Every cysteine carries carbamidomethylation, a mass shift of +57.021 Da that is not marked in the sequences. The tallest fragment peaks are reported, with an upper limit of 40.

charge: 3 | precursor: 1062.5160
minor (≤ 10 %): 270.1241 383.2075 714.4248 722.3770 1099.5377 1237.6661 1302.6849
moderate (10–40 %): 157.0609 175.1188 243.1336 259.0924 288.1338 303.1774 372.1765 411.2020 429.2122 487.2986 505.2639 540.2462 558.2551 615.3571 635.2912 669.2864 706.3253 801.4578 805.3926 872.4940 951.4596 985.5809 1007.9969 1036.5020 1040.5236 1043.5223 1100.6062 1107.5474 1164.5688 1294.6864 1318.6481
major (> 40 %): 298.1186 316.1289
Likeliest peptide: EWIEEK[+43.0058]NQALNTDNYGHDLASVQALQR
Match confidence: 0.99
Other contenders: none close
Modified residues: carbamylation on K6
Theoretical neutral mass: 3184.5174 Da
Protein's organism: Homo sapiens
Observed mass: 3184.526 Da
Order not shown by the fragments: E1-W2, E5-K6, N11-Y15, A24-L25
Identified fragments:
175.12  y1
303.18  y2
487.30  y4
615.36  y5
714.42  y6
801.46  y7
872.49  y8
985.58  y9
1100.61  y10
1237.67  y11
1294.69  y12
951.46  y17²⁺
1008.00  y18²⁺
1043.52  y19²⁺
1107.55  y20²⁺
1164.57  y21²⁺
316.13  b2
429.21  b3
558.26  b4
298.12  b2-H2O
411.20  b3-H2O
540.25  b4-H2O
669.29  b5-H2O
288.13  a2
243.13  int(IE)
259.09  int(EE)
372.18  int(IEE)

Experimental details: Derived from Homo sapiens. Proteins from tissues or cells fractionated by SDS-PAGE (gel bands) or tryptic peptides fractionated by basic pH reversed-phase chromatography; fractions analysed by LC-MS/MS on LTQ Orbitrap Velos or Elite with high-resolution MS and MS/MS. Sample conditions: clinical group: histologically normal; time: adult; material: CD4+ T cells; extract: SDS-PAGE gel protein fractionation; method: gel fractionation, LTQ Orbitrap Velos; fraction: 40. Cleaved with trypsin. Ion dissociation was performed by HCD.